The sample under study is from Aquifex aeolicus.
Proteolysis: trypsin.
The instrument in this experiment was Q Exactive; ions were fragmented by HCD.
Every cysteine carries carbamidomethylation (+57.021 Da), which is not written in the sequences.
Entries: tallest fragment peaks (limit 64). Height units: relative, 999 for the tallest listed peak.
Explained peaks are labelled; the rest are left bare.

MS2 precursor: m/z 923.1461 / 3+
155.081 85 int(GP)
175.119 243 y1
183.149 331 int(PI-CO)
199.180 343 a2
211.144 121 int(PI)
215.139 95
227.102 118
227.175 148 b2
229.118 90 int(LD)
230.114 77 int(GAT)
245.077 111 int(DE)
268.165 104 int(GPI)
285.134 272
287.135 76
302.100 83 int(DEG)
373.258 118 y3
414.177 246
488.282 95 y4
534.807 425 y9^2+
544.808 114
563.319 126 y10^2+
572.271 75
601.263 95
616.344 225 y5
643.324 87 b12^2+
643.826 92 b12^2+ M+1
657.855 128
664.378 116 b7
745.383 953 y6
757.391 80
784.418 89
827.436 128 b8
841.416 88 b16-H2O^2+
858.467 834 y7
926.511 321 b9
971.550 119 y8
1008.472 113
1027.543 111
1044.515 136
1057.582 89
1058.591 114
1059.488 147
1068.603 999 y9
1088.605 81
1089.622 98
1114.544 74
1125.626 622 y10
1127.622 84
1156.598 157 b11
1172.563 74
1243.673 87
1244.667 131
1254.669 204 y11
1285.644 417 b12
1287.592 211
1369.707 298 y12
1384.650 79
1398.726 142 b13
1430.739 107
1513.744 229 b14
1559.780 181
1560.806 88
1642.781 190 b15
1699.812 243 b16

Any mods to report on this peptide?
Modifications to report: none.

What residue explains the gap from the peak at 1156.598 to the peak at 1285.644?
A gap of 129.046 fits glutamate (E), residue mass 129.043.

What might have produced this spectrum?
1) IIGATAHYVTEELDEGPIIEQDVVR (confident)

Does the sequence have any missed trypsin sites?
Missed sites: 0.